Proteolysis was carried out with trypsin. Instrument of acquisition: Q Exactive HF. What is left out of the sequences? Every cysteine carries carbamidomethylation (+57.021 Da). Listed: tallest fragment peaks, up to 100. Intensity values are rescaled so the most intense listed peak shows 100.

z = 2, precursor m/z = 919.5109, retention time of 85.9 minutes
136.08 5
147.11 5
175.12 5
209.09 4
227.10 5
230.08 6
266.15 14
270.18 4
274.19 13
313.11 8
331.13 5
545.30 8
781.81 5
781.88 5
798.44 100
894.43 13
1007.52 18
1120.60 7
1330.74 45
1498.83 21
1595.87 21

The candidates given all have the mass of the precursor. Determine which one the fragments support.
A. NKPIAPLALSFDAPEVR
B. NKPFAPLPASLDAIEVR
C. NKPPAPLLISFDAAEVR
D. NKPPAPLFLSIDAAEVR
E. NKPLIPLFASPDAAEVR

It is C, NKPPAPLLISFDAAEVR.

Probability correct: 99%
Interpreted peaks:
175.12  y1
266.15  internal-PPA
274.19  y2
545.30  y5
798.44  y15²⁺
894.43  y8
1007.52  y9
1120.60  y10
1330.74  y12
1498.83  y14
1595.87  y15